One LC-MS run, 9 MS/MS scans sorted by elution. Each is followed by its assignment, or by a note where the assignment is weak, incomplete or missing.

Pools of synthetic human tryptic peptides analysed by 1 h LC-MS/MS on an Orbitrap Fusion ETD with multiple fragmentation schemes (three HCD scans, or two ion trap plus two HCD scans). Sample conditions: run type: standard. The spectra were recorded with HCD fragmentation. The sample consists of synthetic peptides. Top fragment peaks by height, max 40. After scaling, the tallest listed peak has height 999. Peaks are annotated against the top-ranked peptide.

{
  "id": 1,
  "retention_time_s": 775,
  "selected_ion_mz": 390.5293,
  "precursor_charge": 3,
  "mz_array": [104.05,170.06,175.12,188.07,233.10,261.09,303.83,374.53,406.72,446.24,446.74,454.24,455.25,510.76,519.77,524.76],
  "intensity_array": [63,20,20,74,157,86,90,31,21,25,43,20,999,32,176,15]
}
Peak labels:
175.12,y1
406.72,y7^2
455.25,y8^2
303.83,y8^3
519.77,y9^2
261.09,b2
446.24,y8-H2O^2
446.74,y8-NH3^2
510.76,y9-H2O^2
233.10,a2
454.24,int EPAR
104.05,imm(M)
Candidate sequences:
1) MEPAREPPSR (highly likely)
Modifications: none | Formula: C48H80N16O16S | Calculated mass: 1168.5659 Da | Mass error: +0.2 ppm | Bond coverage: 4 of 9 | Precursor neutral mass: 1168.566 Da

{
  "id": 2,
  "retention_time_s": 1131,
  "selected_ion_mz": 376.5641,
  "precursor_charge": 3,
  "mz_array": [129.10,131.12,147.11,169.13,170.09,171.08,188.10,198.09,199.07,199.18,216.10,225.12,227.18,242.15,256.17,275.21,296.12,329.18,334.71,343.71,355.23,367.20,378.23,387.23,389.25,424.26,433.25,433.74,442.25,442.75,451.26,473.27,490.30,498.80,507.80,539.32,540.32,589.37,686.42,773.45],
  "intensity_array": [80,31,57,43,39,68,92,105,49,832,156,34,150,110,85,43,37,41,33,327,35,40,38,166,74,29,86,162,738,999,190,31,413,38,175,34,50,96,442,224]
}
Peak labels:
147.11,y1
275.21,y2
389.25,y3
490.30,y4
589.37,y5
686.42,y6
343.71,y6^2
773.45,y7
387.23,y7^2
451.26,y8^2
507.80,y9^2
227.18,b2
355.23,b3
539.32,b5
129.10,y1-H2O
473.27,y4-NH3
334.71,y6-H2O^2
378.23,y7-H2O^2
442.25,y8-H2O^2
442.75,y8-NH3^2
498.80,y9-H2O^2
424.26,b4-H2O
199.18,a2
188.10,int QS-CO
198.09,int QS-H2O
216.10,int QS
242.15,int IQ
329.18,int IQS
540.32,int PVTNK
Candidate sequences:
1) LIQSPVTNKK (almost certain)
Modifications: none | Formula: C50H90N14O15 | Calculated mass: 1126.6710 Da | Mass error: -0.5 ppm | Bond coverage: 9 of 9 | Precursor neutral mass: 1126.670 Da

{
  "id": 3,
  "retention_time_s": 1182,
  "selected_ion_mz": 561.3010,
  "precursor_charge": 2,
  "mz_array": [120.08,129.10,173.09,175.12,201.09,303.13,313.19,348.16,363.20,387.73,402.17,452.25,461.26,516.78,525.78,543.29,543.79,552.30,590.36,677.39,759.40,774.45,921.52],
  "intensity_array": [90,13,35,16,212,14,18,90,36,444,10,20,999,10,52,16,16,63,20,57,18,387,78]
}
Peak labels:
175.12,y1
363.20,y3
590.36,y5
677.39,y6
774.45,y7
387.73,y7^2
921.52,y8
461.26,y8^2
525.78,y9^2
201.09,b2
348.16,b3
759.40,b7
452.25,y8-H2O^2
516.78,y9-H2O^2
173.09,a2
552.30,p-H2O^2
313.19,int PSK
120.08,imm(F)
Candidate sequences:
1) AEFPSKVSTR (almost certain)
Modifications: none | Formula: C49H80N14O16 | Calculated mass: 1120.5877 Da | Mass error: -0.2 ppm | Bond coverage: 7 of 9 | Precursor neutral mass: 1120.587 Da

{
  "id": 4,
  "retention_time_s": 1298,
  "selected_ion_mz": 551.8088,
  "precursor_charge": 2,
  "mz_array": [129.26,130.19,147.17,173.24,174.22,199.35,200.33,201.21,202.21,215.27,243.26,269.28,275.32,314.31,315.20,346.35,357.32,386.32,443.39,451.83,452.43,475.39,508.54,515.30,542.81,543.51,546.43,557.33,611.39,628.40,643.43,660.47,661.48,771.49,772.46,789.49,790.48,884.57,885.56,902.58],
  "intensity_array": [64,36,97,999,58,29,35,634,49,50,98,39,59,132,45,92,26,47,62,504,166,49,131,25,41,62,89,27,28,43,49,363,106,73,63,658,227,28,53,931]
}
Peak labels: none made
Candidate sequences:
1) SLLENAEAKK (about even)
Precursor neutral mass: 1101.603 Da

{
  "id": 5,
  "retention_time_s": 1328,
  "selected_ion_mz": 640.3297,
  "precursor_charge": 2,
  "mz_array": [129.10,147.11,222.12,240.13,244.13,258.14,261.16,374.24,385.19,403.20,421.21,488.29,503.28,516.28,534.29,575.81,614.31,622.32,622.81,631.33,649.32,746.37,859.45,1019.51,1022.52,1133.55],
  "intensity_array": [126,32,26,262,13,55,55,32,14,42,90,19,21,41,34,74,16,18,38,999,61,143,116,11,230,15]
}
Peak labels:
147.11,y1
261.16,y2
374.24,y3
503.28,y4
746.37,y6
859.45,y7
1022.52,y8
575.81,y9^2
258.14,b2
421.21,b3
534.29,b4
649.32,b5
1019.51,b8
1133.55,b9
129.10,y1-H2O
244.13,y2-NH3
614.31,y5-NH3
240.13,b2-H2O
403.20,b3-H2O
516.28,b4-H2O
631.33,p-H2O^2
Candidate sequences:
1) EKYIDQELNK (almost certain)
Modifications: none | Formula: C56H90N14O20 | Calculated mass: 1278.6456 Da | Mass error: -0.6 ppm | Bond coverage: 9 of 9 | Precursor neutral mass: 1278.645 Da

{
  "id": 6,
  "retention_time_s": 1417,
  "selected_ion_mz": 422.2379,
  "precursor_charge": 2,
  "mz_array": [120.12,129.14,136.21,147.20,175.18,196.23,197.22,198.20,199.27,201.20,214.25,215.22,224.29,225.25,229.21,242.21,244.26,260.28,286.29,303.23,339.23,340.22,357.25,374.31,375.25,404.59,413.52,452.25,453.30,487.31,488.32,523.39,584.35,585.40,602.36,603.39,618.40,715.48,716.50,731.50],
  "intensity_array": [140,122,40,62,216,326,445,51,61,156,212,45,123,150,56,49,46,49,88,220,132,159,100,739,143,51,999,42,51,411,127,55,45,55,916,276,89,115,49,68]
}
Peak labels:
452.25,b4-H2O
Candidate sequences:
1) QLDLAQR (about even)
Precursor neutral mass: 842.461 Da

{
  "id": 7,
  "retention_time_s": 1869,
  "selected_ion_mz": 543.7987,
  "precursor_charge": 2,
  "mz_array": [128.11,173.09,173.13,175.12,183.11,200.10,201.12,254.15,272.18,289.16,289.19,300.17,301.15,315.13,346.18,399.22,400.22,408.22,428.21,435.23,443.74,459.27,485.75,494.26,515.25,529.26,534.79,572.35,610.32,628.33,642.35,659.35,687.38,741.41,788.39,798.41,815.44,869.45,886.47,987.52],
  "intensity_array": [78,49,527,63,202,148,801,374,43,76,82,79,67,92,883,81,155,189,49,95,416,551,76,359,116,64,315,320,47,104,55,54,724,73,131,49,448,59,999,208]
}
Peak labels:
175.12,y1
289.16,y2
346.18,y3
459.27,y4
572.35,y5
687.38,y6
815.44,y7
408.22,y7^2
886.47,y8
443.74,y8^2
987.52,y9
494.26,y9^2
201.12,b2
400.22,b4
515.25,b5
628.33,b6
741.41,b7
798.41,y7-NH3
399.22,y7-H2O^2
869.45,y8-NH3
435.23,y8-NH3^2
485.75,y9-NH3^2
183.11,b2-H2O
254.15,b3-H2O
610.32,b6-H2O
173.13,a2
534.79,p-H2O^2
173.09,int TA
200.10,int AQ
301.15,int TAQ
315.13,int AQD
428.21,int AQDL
Candidate sequences:
1) VTAQDLIGNR (almost certain)
Modifications: none | Formula: C45H79N15O16 | Calculated mass: 1085.5829 Da | Mass error: -0.1 ppm | Bond coverage: 9 of 9 | Precursor neutral mass: 1085.583 Da

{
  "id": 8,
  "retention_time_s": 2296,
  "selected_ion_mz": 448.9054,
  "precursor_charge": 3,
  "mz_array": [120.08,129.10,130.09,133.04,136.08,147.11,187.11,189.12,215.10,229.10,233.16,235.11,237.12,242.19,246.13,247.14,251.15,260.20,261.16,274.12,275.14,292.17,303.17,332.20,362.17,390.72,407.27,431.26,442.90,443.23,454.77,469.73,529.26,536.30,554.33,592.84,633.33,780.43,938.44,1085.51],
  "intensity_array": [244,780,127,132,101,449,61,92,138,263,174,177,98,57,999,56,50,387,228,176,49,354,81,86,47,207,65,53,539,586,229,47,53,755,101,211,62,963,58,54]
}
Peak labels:
147.11,y1
260.20,y2
407.27,y3
554.33,y4
780.43,y6
390.72,y6^2
454.77,y7^2
536.30,y8^2
592.84,y9^2
274.12,b2
938.44,b7
469.73,b7^2
1085.51,b8
129.10,y1-H2O
130.09,y1-NH3
242.19,y2-H2O
133.04,a1
246.13,a2
442.90,p-H2O^3
443.23,p-NH3^3
233.16,int FI-CO
261.16,int FI
292.17,int YK
120.08,imm(F)
136.08,imm(Y)
Candidate sequences:
1) C(cam)IYKPEFFIK (almost certain)
Modifications: carbamidomethylation on C1 | Formula: C66H97N13O15S | Calculated mass: 1343.6948 Da | Mass error: -0.3 ppm | Bond coverage: 8 of 9 | Precursor neutral mass: 1343.694 Da

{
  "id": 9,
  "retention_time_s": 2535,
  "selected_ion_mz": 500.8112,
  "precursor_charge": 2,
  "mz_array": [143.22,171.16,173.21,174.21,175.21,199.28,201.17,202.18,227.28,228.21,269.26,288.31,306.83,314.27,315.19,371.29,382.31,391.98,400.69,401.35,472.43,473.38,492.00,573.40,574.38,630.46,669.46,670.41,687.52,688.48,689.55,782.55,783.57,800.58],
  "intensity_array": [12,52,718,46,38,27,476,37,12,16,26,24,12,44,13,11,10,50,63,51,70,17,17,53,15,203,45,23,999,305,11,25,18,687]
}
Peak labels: none made
Candidate sequences:
1) SLLGGTALLR (about even)
Precursor neutral mass: 999.608 Da